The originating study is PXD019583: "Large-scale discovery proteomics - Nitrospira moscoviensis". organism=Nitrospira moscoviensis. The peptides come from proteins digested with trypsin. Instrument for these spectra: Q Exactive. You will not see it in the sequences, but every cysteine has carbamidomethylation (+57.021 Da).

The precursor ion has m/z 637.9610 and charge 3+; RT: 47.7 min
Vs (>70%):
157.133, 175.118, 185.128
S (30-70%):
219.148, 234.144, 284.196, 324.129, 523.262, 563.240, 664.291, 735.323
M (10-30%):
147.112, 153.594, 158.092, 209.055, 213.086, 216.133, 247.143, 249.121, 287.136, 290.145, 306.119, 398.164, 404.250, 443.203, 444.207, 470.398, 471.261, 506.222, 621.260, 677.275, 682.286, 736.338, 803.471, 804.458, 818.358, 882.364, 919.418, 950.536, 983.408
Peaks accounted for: 175.118 (y1+); 290.145 (y2+); 506.222 (y4+); 563.240 (y5+); 664.291 (y6+); 735.323 (y7+); 882.364 (y8+); 983.408 (y9+); 185.128 (b2+); 284.196 (b3+); 158.092 (y1-NH3+); 818.358 (y8-CH4SO+); 157.133 (a2+); 213.086 (internal PD); 219.148 (internal VF-CO); 247.143 (internal VF); 249.121 (internal FT); 287.136 (internal GQT); 398.164 (internal PDGQ)
Candidates, best first:
1. AIVFTPDGQTM[Oxidation]ATGSEDR | secure
Formula: C79H126N22O31S | Precursor mass error: -3.6 ppm | Matched intensity: 60% | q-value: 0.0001 | From protein: Uncharacterized protein (NITMOv2_3628, A0A0K2GGD6) | Location: 94-111 | Species: Nitrospira moscoviensis